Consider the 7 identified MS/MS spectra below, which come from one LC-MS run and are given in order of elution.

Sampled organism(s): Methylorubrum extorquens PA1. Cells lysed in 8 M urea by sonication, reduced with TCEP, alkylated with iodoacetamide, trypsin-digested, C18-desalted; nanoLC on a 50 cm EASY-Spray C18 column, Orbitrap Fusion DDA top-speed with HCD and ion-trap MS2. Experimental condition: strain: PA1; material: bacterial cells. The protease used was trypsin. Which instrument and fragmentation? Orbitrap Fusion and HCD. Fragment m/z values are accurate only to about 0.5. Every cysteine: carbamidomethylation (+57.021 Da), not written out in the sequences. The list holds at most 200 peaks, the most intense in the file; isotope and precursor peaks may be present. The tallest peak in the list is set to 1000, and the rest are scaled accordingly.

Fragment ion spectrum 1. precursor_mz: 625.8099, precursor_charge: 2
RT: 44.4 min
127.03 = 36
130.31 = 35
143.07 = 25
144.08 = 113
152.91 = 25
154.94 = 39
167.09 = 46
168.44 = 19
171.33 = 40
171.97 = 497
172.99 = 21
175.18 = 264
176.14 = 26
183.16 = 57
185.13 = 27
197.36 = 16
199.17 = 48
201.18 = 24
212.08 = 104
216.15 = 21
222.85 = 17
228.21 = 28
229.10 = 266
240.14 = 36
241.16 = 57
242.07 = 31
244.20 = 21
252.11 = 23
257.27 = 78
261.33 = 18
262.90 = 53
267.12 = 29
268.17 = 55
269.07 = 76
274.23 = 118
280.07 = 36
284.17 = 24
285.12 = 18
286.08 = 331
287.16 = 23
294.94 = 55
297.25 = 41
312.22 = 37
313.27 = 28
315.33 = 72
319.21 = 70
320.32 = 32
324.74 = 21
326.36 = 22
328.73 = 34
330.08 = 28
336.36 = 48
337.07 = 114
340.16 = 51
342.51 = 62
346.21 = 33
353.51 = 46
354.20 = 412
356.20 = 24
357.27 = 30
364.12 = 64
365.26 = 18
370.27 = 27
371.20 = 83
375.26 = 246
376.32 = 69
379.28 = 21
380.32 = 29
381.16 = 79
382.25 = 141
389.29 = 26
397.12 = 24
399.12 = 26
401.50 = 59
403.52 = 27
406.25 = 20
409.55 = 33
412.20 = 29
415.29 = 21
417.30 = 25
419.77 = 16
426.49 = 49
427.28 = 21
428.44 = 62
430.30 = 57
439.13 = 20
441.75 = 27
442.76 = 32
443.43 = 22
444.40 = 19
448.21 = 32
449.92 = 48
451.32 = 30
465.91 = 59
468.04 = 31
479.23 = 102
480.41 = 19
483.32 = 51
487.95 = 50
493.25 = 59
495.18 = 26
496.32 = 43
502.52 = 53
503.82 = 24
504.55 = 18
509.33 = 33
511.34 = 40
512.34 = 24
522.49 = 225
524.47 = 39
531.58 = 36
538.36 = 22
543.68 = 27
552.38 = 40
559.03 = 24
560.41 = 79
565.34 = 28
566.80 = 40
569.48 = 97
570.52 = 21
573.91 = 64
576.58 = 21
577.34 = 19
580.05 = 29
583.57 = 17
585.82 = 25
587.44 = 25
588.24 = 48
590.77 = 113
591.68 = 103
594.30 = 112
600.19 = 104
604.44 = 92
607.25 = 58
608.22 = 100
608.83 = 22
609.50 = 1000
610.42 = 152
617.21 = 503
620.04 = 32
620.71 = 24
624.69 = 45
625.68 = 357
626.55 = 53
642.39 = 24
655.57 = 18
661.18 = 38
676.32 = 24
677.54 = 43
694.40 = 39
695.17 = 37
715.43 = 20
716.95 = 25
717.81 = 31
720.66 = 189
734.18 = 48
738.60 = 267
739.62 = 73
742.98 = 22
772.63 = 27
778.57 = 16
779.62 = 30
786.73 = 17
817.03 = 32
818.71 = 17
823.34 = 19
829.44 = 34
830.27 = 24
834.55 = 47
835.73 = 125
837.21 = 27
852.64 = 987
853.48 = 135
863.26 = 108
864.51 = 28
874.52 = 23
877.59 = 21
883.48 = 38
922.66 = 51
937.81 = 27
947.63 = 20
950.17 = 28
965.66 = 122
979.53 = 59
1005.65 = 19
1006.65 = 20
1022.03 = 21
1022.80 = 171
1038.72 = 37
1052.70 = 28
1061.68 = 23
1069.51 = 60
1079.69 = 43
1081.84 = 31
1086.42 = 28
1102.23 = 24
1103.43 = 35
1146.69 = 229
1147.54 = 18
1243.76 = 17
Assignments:
175.18 y1
274.23 y2
375.26 y3
522.49 y4
609.50 y5
738.60 y6
852.64 y7
965.66 y8
1022.80 y9
1079.69 y10
171.97 b2
229.10 b3
286.08 b4
642.39 b7
212.08 b3-NH3
268.17 b4-H2O
382.25 b5-NH3
496.32 b6-NH3
144.08 a2
201.18 a3
371.20 a5
617.21 precursor-H2O^2
376.32 y3 M+1
610.42 y5 M+1
739.62 y6 M+1
853.48 y7 M+1
Hits:
1. NGGGLNESFTVR: 99%
Molecular formula: C52H83N17O19; Intensity explained: 44%; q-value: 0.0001; Protein: Large ribosomal subunit protein bL19 (rplS, A9W963)

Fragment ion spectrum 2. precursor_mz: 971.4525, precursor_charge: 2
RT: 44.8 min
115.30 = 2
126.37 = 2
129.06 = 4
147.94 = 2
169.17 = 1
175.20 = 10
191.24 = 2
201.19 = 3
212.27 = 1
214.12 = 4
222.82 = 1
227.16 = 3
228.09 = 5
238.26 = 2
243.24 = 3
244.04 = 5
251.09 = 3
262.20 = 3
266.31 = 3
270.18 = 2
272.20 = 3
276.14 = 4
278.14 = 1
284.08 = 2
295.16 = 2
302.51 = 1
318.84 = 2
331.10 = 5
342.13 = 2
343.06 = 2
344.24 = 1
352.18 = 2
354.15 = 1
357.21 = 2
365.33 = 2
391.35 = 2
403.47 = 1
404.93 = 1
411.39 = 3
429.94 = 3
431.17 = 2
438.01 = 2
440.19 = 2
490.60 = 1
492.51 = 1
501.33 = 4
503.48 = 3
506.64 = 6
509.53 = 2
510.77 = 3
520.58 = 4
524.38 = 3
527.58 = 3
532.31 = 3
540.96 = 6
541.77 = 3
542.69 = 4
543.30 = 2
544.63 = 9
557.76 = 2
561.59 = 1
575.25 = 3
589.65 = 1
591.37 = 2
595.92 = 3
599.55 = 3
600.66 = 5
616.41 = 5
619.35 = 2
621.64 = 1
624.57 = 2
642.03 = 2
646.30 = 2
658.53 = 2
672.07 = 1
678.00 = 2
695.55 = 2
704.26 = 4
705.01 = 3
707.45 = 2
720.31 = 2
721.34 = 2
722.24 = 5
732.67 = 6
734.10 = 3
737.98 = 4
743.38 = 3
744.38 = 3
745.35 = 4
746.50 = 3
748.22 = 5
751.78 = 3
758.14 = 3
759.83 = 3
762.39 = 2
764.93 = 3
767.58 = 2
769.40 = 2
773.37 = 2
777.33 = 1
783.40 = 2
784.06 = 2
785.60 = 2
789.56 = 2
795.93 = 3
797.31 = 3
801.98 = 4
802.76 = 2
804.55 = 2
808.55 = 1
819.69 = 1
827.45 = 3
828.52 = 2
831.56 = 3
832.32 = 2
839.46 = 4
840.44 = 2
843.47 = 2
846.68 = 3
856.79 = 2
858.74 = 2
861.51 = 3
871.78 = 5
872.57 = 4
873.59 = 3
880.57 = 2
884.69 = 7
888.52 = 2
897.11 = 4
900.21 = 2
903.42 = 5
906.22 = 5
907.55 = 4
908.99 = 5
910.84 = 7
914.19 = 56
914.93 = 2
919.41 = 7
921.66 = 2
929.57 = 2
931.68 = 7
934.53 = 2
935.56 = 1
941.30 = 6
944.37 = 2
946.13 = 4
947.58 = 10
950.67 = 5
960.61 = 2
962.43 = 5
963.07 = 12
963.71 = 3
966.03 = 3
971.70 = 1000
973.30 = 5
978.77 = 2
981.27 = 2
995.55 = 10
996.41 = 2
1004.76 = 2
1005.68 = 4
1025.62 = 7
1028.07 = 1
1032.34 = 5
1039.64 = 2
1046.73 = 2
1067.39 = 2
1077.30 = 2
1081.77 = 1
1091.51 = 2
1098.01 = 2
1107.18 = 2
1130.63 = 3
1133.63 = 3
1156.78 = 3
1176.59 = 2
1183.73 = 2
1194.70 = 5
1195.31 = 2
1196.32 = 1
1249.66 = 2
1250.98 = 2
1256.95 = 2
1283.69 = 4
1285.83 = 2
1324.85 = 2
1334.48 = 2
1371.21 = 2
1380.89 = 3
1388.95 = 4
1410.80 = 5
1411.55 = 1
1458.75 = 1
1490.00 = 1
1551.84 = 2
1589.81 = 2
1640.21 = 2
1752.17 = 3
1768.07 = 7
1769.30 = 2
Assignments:
175.20 y1
391.35 y3
769.40 y6
995.55 y8
1194.70 y10
1410.80 y12
914.19 y15^2
532.31 b4
619.35 b5
947.58 b8
1551.84 b13
884.69 b15^2
1176.59 y10-H2O
929.57 b8-H2O
1283.69 b11-H2O
201.19 a2
962.43 precursor-H2O^2
996.41 y8 M+1
Hits:
1. DLFRSEAQPEQSYSER: 90%
Molecular formula: C82H124N24O31; Intensity explained: 8%; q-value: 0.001; Protein: CarD family transcriptional regulator (BK022_12415, A0A1S1P0B5)

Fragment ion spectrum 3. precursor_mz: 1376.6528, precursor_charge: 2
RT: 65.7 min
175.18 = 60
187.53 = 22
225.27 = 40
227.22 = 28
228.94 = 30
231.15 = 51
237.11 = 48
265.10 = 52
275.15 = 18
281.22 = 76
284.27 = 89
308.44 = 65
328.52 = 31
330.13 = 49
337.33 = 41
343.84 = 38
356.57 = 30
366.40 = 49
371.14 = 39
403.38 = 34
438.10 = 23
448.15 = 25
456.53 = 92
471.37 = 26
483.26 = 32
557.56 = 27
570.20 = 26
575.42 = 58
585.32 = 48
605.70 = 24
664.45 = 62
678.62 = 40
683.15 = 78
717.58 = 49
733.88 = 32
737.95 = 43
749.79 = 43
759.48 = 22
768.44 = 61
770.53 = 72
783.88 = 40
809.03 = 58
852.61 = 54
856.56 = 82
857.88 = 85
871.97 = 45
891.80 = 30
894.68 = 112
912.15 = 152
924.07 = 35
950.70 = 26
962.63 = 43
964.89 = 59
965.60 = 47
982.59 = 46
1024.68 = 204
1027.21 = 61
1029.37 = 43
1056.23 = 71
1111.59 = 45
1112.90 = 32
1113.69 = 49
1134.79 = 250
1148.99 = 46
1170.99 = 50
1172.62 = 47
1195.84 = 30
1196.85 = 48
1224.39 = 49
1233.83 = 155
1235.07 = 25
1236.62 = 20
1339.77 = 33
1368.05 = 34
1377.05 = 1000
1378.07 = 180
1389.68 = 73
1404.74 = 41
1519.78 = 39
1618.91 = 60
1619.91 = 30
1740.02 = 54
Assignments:
175.18 y1
950.70 y9
1134.79 y11
1233.83 y12
1740.02 y16
308.44 b3
471.37 b4
585.32 b6
1404.74 b13
1519.78 b14
1618.91 b15
664.45 b7-H2O
1368.05 precursor-H2O^2
1619.91 b15 M+1
Hits:
1. VHAYGGPEAMVYEDVPSPEPGPGQIR: 90%
Molecular formula: C122H182N32O39S; Intensity explained: 17%; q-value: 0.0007

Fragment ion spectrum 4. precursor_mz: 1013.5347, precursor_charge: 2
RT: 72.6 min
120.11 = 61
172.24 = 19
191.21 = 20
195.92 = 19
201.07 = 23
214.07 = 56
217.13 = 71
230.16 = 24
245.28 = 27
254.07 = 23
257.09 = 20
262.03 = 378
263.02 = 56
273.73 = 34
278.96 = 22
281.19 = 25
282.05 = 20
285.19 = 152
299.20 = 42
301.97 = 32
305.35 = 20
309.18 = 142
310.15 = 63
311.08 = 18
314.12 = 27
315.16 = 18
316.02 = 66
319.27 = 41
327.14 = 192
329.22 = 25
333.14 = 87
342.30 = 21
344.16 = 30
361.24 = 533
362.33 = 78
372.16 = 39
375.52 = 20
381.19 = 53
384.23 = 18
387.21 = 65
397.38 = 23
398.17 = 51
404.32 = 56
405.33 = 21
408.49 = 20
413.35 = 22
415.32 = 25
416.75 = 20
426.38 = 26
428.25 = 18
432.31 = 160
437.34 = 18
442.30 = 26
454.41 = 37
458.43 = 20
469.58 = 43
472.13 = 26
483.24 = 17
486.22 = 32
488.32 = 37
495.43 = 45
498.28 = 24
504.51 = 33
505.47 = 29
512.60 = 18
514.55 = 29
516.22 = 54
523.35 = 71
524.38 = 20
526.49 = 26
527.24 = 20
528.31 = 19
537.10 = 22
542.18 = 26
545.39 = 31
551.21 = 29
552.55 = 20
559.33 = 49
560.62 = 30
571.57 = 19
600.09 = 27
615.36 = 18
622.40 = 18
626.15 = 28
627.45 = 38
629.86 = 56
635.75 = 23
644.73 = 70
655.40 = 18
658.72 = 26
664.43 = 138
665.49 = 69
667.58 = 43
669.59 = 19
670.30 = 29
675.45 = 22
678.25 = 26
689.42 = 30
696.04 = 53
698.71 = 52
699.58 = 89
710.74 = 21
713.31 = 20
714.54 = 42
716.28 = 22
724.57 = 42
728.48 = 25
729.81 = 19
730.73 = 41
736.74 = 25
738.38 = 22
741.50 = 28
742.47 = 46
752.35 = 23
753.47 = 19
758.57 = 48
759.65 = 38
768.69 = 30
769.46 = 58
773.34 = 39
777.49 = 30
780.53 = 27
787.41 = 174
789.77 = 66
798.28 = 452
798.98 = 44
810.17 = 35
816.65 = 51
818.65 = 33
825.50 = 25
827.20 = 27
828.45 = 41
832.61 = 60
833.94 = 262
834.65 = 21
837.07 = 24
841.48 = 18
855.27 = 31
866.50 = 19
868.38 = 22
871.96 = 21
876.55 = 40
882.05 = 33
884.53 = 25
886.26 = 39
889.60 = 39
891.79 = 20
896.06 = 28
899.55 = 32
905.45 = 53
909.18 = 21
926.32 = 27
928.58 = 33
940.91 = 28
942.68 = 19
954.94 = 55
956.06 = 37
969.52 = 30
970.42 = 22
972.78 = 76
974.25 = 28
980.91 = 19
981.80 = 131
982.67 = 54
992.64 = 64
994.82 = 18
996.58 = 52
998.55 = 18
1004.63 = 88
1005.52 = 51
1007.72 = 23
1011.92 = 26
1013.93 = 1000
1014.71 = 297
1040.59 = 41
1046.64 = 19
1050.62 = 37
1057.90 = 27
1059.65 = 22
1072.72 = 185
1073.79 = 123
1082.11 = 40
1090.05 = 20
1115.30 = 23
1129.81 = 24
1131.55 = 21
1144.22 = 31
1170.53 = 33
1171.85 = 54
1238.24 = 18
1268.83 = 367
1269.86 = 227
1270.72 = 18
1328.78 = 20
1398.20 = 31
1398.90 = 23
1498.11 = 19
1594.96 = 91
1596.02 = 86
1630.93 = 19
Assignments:
664.43 y6
777.49 y7
876.55 y8
1072.72 y10
1171.85 y11
1268.83 y12
1594.96 y15
798.28 y15^2
833.94 y16^2
262.03 b2
432.31 b4
758.57 b7
559.33 y5-H2O
415.32 b4-NH3
741.50 b7-NH3
333.14 a3
404.32 a4
361.24 y3 or b3
1004.63 precursor-H2O^2
665.49 y6 M+1
1073.79 y10 M+1
1269.86 y12 M+1
1596.02 y15 M+1
Hits:
1. FNVAPTQPVPVVISESGER: 98%
Molecular formula: C90H144N24O29; Intensity explained: 32%; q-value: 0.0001; Protein: Abasic site processing protein (TK0001_1117, A0A2N9AK51)

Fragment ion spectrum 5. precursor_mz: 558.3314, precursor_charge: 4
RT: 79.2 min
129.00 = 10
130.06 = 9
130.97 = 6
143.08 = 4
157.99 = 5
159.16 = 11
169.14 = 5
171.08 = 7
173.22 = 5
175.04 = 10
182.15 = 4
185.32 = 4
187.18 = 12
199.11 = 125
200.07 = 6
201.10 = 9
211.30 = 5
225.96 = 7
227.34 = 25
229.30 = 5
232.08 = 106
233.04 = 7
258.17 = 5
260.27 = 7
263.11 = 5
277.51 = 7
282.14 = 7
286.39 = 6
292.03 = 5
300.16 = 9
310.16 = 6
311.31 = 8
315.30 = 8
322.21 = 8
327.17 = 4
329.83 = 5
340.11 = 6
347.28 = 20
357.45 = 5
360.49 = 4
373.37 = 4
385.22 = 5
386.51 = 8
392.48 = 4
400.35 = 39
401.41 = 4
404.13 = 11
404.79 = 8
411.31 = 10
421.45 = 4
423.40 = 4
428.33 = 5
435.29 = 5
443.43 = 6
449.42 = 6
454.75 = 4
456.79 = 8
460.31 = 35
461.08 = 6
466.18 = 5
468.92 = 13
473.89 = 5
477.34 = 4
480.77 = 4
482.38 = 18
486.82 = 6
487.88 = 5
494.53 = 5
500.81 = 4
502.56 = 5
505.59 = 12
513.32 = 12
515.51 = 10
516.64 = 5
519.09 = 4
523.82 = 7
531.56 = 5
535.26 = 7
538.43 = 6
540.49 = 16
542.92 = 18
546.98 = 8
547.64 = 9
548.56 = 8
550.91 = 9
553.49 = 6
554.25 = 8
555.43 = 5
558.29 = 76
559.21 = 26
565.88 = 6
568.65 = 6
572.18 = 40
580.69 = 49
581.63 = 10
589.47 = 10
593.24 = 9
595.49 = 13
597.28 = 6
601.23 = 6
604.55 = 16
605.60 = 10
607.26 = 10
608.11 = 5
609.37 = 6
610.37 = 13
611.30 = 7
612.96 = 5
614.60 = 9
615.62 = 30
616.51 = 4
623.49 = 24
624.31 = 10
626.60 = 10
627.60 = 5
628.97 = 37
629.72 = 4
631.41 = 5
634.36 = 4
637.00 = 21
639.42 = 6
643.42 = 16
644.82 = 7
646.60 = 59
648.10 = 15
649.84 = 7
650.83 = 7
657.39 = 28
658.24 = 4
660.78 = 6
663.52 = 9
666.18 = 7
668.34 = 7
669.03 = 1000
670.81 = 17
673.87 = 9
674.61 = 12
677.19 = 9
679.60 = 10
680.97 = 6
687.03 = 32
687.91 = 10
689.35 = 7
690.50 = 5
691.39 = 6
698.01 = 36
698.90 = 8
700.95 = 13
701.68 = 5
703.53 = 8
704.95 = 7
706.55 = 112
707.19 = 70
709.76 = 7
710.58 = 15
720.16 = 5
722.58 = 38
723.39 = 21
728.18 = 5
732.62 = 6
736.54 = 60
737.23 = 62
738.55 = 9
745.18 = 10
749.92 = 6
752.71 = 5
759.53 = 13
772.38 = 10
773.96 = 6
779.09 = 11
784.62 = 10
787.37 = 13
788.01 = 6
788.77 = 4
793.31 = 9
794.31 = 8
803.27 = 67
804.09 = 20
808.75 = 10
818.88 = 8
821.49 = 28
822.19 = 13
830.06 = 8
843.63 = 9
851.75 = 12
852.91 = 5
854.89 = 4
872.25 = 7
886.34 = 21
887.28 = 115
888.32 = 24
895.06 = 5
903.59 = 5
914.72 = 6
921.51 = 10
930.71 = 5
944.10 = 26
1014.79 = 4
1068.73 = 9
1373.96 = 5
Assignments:
232.08 y2
347.28 y3
460.31 y4
646.60 y6
698.01 y13^2
803.27 y15^2
669.03 y19^3
227.34 b2
687.03 b13^2
736.54 b14^2
821.49 b16^2
886.34 b17^2
628.97 b18^3
199.11 a2
706.55 b7-NH3 or y20^3
Hits:
1. LIGARDPLGIRPLVLGELDGR: 99%
Molecular formula: C99H172N30O28; Intensity explained: 47%; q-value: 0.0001; Protein: Amidophosphoribosyltransferase (purF, A0A1S1P706)

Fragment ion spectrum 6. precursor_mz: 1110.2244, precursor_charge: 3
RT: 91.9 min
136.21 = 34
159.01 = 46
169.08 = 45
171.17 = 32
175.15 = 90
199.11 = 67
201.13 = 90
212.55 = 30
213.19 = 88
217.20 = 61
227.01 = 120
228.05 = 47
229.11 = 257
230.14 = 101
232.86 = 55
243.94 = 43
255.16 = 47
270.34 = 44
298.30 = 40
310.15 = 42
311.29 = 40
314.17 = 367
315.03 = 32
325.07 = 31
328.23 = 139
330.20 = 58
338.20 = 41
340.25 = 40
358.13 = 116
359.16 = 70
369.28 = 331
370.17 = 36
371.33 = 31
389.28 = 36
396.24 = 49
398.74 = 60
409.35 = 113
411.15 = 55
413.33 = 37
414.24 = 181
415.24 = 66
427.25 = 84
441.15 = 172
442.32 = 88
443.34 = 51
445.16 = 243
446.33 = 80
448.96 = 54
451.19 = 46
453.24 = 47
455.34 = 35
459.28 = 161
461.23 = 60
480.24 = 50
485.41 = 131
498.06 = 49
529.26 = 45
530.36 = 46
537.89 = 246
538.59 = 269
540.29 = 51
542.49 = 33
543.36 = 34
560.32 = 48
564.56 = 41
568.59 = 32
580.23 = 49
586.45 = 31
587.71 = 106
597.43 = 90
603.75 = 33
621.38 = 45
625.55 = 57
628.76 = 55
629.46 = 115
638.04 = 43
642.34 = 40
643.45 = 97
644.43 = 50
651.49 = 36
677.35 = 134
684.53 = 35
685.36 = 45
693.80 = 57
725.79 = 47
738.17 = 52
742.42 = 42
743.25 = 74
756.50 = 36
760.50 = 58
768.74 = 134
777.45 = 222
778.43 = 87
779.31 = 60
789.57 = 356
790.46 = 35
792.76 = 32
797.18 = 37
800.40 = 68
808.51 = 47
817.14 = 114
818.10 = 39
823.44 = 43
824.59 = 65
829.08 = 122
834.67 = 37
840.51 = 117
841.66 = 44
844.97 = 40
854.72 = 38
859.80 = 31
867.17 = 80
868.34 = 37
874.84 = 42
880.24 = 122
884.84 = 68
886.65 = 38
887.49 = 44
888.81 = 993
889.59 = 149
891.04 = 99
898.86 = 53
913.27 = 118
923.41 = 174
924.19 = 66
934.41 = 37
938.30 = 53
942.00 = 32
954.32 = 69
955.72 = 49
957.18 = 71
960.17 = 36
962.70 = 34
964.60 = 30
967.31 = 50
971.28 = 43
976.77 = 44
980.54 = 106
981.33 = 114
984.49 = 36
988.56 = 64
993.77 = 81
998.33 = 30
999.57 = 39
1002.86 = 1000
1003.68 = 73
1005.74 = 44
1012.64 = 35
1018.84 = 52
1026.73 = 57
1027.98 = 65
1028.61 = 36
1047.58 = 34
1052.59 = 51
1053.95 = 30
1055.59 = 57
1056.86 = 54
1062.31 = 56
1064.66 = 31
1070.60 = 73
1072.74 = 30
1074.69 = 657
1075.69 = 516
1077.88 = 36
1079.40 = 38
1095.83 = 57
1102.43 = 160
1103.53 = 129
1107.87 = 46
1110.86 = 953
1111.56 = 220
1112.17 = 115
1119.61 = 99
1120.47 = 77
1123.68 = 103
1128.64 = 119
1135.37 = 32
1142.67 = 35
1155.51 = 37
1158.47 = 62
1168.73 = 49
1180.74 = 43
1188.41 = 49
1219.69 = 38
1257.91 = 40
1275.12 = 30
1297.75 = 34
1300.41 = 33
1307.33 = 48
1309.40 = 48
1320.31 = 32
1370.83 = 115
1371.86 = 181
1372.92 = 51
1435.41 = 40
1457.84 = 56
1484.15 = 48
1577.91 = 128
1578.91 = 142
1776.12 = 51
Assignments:
175.15 y1
414.24 y4
485.41 y5
777.45 y7
1074.69 y10
537.89 y10^2
587.71 y11^2
1128.64 b10
1370.83 b12
1577.91 b29^2
229.11 y2-NH3
597.43 y6-NH3
213.19 b2-NH3
1578.91 b14-H2O
840.51 b15-H2O^2
136.21 imm Y
415.24 y4 M+1
778.43 y7 M+1
1075.69 y10 M+1
Hits:
1. TQETWAALRAELPETPMETVPSIYEAPAAR: 90%
Molecular formula: C147H230N38O48S; Intensity explained: 19%; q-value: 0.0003

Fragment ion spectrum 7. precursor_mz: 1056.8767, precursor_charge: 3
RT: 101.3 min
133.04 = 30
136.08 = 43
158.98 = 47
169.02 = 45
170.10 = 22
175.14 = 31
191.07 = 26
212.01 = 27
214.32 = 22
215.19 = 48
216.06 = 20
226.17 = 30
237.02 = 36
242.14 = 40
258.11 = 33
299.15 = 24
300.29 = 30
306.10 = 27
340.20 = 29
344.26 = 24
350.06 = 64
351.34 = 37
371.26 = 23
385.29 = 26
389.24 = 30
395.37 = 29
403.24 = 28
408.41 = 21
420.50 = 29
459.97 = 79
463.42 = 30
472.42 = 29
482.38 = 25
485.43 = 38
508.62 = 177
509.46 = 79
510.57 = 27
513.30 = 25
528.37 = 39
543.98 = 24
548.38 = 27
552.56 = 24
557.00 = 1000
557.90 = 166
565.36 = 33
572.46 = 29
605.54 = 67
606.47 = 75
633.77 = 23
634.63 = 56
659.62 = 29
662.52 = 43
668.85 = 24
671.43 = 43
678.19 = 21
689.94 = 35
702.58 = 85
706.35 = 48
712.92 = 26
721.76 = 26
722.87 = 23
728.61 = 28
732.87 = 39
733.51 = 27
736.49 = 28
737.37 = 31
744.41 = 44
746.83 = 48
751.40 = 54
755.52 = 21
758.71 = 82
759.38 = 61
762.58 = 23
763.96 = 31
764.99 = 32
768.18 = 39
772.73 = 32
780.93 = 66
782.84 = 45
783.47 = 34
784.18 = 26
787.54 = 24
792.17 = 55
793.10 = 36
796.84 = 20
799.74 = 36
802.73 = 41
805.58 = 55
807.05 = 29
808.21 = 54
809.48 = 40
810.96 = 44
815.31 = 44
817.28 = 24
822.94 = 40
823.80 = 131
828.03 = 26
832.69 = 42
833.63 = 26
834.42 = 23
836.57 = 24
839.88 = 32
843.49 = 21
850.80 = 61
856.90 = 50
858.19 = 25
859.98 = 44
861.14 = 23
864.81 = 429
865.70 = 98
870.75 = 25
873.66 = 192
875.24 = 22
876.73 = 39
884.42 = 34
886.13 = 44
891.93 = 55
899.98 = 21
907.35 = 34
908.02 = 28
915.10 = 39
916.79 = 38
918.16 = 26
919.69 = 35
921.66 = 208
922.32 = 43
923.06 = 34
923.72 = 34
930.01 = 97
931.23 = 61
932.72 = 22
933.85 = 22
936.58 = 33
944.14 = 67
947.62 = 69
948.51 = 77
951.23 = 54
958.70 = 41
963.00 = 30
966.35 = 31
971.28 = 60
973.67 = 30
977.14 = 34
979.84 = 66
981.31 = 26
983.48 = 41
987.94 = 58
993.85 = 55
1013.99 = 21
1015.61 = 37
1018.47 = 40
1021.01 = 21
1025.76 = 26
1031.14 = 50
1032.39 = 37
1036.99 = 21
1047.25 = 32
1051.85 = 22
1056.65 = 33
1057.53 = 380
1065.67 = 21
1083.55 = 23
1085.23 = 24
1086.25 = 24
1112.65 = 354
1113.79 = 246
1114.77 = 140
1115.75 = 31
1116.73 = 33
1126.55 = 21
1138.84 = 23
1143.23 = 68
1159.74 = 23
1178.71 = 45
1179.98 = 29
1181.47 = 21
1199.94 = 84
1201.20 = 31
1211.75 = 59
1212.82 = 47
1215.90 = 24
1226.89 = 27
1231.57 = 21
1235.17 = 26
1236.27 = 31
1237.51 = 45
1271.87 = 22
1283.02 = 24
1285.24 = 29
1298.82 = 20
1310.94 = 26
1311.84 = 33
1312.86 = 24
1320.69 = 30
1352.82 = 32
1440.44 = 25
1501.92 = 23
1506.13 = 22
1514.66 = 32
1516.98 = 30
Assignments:
1015.61 y9
508.62 y9^2
1112.65 y10
557.00 y10^2
1211.75 y11
662.52 b6
947.62 b9
1159.74 b11
758.71 b14^2
873.66 b16^2
930.01 b17^2
864.81 b16-H2O^2
1113.79 y10 M+1
1212.82 y11 M+1
Hits:
1. YWLAAGGIDPDKDIETIVVPPPQMVANMK: 99%
Molecular formula: C144H226N34O42S2; Intensity explained: 28%; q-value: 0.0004